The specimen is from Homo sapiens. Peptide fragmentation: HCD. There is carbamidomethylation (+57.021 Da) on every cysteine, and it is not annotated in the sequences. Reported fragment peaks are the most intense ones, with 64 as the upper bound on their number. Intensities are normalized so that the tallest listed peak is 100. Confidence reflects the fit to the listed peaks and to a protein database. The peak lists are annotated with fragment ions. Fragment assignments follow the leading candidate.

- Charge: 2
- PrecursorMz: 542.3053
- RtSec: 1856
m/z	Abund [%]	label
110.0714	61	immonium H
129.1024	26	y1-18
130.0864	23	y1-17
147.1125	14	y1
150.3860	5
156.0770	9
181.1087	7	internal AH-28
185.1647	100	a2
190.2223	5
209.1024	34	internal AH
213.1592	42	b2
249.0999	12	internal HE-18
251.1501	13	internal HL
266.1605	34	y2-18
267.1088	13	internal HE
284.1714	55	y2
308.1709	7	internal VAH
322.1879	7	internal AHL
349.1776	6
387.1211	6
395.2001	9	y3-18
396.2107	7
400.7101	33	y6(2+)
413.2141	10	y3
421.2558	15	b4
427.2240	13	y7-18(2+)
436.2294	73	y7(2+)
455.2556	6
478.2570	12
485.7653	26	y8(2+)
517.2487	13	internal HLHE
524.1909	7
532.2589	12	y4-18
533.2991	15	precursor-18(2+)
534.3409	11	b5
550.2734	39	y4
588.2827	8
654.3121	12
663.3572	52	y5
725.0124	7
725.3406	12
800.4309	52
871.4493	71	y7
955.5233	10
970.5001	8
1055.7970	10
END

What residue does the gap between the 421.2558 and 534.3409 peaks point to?
The two peaks differ by 113.0851; this matches leucine or isoleucine (L/I), residue mass 113.0841.

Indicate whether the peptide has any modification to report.
None to report.

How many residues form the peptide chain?
The peptide is 9 residues long.

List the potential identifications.
1. LVAHLHEHK | firm, 99%

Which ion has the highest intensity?
The peak at m/z 185.1647 comes from a2, that is, the first 2 residues (LV), charge 1+, minus CO.

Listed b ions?
b2, b4 and b5.

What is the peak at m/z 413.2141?
What appears at m/z 413.2141 is y3, namely the last 3 residues (EHK), charge 1+.